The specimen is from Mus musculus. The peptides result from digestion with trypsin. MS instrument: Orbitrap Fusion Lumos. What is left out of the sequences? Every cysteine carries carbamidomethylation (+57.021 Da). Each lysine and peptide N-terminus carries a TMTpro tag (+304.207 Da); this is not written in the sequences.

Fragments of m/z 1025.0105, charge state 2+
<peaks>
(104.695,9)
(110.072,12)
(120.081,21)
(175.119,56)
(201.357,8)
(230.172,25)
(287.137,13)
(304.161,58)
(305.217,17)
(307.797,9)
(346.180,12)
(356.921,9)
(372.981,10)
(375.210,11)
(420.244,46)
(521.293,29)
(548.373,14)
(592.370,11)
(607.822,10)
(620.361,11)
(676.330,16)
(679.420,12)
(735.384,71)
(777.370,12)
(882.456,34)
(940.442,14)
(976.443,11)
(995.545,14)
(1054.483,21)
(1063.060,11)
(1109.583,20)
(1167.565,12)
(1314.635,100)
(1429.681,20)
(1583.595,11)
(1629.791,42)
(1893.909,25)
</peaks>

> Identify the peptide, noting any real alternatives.
- DTVDFLNYTATAEER	0.99

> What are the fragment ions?
immonium F 120.081 | y1 175.119 | y2-NH3 287.137 | y2 304.161 | tag ion 305.217 | b1 420.244 | b2 521.293 | a3 592.370 | b3 620.361 | y6 676.330 | b4 735.384 | y7 777.370 | b5 882.456 | y8 940.442 | b6 995.545 | y9 1054.483 | b7 1109.583 | y10 1167.565 | y11 1314.635 | y12 1429.681 | y14 1629.791

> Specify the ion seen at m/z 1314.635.
mz=1314.635; ion=y11; description=the last 11 residues (FLNYTATAEER), charge 1+